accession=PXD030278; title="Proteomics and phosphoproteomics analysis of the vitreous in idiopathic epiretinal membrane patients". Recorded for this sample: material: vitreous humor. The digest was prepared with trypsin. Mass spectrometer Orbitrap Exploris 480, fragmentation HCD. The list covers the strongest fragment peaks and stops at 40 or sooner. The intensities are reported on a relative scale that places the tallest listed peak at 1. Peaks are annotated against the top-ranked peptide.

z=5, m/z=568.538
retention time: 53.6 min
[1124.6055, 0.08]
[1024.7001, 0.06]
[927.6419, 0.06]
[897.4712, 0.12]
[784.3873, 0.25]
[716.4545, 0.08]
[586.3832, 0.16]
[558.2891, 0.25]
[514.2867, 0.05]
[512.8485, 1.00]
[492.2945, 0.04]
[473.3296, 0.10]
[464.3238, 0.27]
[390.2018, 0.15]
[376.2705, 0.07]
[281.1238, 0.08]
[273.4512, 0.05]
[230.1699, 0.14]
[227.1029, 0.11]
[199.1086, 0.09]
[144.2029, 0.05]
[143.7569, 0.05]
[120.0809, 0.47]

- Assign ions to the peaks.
  * 376.2705 = y1 +K(tmt)
* 473.3296 = y2 +P
* 927.6419 = y4 +PK(tmt)
* 464.3238 = y4 2+
* 1024.7001 = y5 +P
* 512.8485 = y5 2+
* 586.3832 = y6 2+ +F
* 716.4545 = y8 2+ +FL
* 390.2018 = b1 +(tmt)-C(cam)
* 558.2891 = b3 +PA
* 784.3873 = b5 +PE
* 897.4712 = b6 +L
* 1124.6055 = b9 +LGG
* 199.1086 = int(PE-CO)
* 227.1029 = int(PE)
* 120.0809 = immonium F
* 230.1699 = intact tag

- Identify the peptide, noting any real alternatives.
  1) (tmt)-C(cam)PAPELLGGPSVFLFPPK(tmt)PK(tmt)	0.99

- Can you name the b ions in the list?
  b1, b3, b5, b6 and b9.

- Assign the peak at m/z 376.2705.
  At m/z 376.2705: y1, corresponding to the last residue (K), charge 1+.

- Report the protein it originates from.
  Immunoglobulin gamma-1 heavy chain (P0DOX5), residues 231 to 250; number of other genes with the same peptide: 2.

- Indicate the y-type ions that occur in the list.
  y1, y2, y4, y5, y6 and y8.